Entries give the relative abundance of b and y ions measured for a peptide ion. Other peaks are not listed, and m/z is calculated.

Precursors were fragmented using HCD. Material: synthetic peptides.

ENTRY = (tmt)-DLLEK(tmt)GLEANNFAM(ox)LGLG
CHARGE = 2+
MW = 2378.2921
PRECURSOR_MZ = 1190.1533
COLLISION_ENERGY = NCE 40
Mz=189.1234 | abundance=40 | assignment=y2+
Mz=246.1448 | abundance=20 | assignment=y3+
Mz=345.1971 | abundance=350 | assignment=b1+
Mz=359.2289 | abundance=30 | assignment=y4+
Mz=458.2812 | abundance=180 | assignment=b2+
Mz=571.3653 | abundance=170 | assignment=b3+
Mz=700.4079 | abundance=200 | assignment=b4+
Mz=714.4291 | abundance=230 | assignment=b9++
Mz=771.4506 | abundance=450 | assignment=b10++
Mz=828.4720 | abundance=1000 | assignment=b11++
Mz=902.0063 | abundance=500 | assignment=b12++
Mz=937.5248 | abundance=400 | assignment=b13++
Mz=1011.0425 | abundance=70 | assignment=b14++
Mz=1057.6658 | abundance=120 | assignment=b5+
Mz=1067.5846 | abundance=20 | assignment=b15++
Mz=1114.6873 | abundance=80 | assignment=b6+
Mz=1227.7712 | abundance=70 | assignment=b7+
Mz=1356.8138 | abundance=90 | assignment=b8+
Mz=1427.8510 | abundance=50 | assignment=b9+
Mz=1541.8939 | abundance=30 | assignment=b10+

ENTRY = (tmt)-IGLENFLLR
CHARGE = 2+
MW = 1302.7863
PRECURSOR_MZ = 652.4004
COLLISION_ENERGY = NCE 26
Mz=175.1190 | abundance=890 | assignment=y1+
Mz=288.2030 | abundance=80 | assignment=y2+
Mz=343.2543 | abundance=680 | assignment=b1+
Mz=400.2757 | abundance=110 | assignment=b2+
Mz=452.7662 | abundance=70 | assignment=y7++
Mz=513.3598 | abundance=130 | assignment=b3+
Mz=642.4024 | abundance=370 | assignment=b4+
Mz=662.3984 | abundance=430 | assignment=y5+
Mz=791.4410 | abundance=130 | assignment=y6+
Mz=903.5137 | abundance=350 | assignment=b6+
Mz=904.5251 | abundance=140 | assignment=y7+
Mz=961.5466 | abundance=1000 | assignment=y8+
Mz=1016.5978 | abundance=550 | assignment=b7+
Mz=1129.6819 | abundance=670 | assignment=b8+

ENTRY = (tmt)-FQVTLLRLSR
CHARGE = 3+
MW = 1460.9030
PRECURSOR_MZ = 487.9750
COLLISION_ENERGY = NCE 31
Mz=175.1190 | abundance=657 | assignment=y1+
Mz=262.1510 | abundance=143 | assignment=y2+
Mz=266.1717 | abundance=57 | assignment=y4++
Mz=322.7137 | abundance=86 | assignment=y5++
Mz=375.2350 | abundance=457 | assignment=y3+
Mz=377.2386 | abundance=200 | assignment=b1+
Mz=379.2558 | abundance=86 | assignment=y6++
Mz=429.7796 | abundance=57 | assignment=y7++
Mz=505.2972 | abundance=1000 | assignment=b2+
Mz=531.3362 | abundance=57 | assignment=y4+
Mz=543.3431 | abundance=343 | assignment=y9++
Mz=544.3449 | abundance=343 | assignment=b7++
Mz=600.8870 | abundance=57 | assignment=b8++
Mz=604.3656 | abundance=714 | assignment=b3+
Mz=644.4030 | abundance=829 | assignment=b9++
Mz=705.4133 | abundance=628 | assignment=b4+
Mz=757.5043 | abundance=86 | assignment=y6+
Mz=818.4974 | abundance=314 | assignment=b5+
Mz=858.5519 | abundance=29 | assignment=y7+
Mz=931.5814 | abundance=57 | assignment=b6+

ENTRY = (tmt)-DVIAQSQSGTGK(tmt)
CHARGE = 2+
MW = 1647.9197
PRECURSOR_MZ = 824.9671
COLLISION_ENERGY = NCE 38
Mz=345.1971 | abundance=959 | assignment=b1+
Mz=376.2757 | abundance=203 | assignment=y1+
Mz=433.2972 | abundance=311 | assignment=y2+
Mz=444.2656 | abundance=1000 | assignment=b2+
Mz=534.3448 | abundance=135 | assignment=y3+
Mz=557.3496 | abundance=743 | assignment=b3+
Mz=591.3663 | abundance=270 | assignment=y4+
Mz=628.3867 | abundance=473 | assignment=b4+
Mz=678.3984 | abundance=338 | assignment=y5+
Mz=756.4453 | abundance=297 | assignment=b5+
Mz=806.4570 | abundance=135 | assignment=y6+
Mz=843.4774 | abundance=108 | assignment=b6+
Mz=893.4890 | abundance=338 | assignment=y7+
Mz=971.5359 | abundance=81 | assignment=b7+
Mz=1021.5475 | abundance=162 | assignment=y8+
Mz=1058.5680 | abundance=54 | assignment=b8+
Mz=1092.5847 | abundance=297 | assignment=y9+
Mz=1115.5895 | abundance=14 | assignment=b9+
Mz=1205.6687 | abundance=122 | assignment=y10+
Mz=1216.6371 | abundance=27 | assignment=b10+
Mz=1273.6586 | abundance=14 | assignment=b11+
Mz=1304.7372 | abundance=54 | assignment=y11+

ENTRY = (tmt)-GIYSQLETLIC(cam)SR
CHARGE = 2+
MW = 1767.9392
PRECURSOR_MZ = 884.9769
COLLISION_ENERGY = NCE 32
Mz=175.1190 | abundance=580 | assignment=y1+
Mz=262.1510 | abundance=130 | assignment=y2+
Mz=287.1917 | abundance=550 | assignment=b1+
Mz=400.2757 | abundance=1000 | assignment=b2+
Mz=422.1816 | abundance=210 | assignment=y3+
Mz=535.2657 | abundance=130 | assignment=y4+
Mz=563.3391 | abundance=510 | assignment=b3+
Mz=648.3497 | abundance=120 | assignment=y5+
Mz=650.3711 | abundance=230 | assignment=b4+
Mz=749.3975 | abundance=460 | assignment=y6+
Mz=778.4297 | abundance=500 | assignment=b5+
Mz=878.4400 | abundance=270 | assignment=y7+
Mz=891.5137 | abundance=310 | assignment=b6+
Mz=991.5241 | abundance=260 | assignment=y8+
Mz=1020.5563 | abundance=470 | assignment=b7+
Mz=1119.5826 | abundance=200 | assignment=y9+
Mz=1121.6040 | abundance=320 | assignment=b8+
Mz=1206.6147 | abundance=480 | assignment=y10+
Mz=1234.6881 | abundance=300 | assignment=b9+
Mz=1347.7721 | abundance=230 | assignment=b10+
Mz=1369.6780 | abundance=740 | assignment=y11+
Mz=1482.7621 | abundance=170 | assignment=y12+
Mz=1507.8027 | abundance=50 | assignment=b11+

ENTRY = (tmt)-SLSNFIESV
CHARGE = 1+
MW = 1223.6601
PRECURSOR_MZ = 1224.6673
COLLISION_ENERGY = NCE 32
Mz=317.2022 | abundance=290 | assignment=b1+
Mz=430.2863 | abundance=310 | assignment=b2+
Mz=517.3184 | abundance=300 | assignment=b3+
Mz=631.3613 | abundance=680 | assignment=b4+
Mz=778.4297 | abundance=1000 | assignment=b5+
Mz=891.5137 | abundance=580 | assignment=b6+
Mz=1020.5563 | abundance=520 | assignment=b7+
Mz=1107.5884 | abundance=180 | assignment=b8+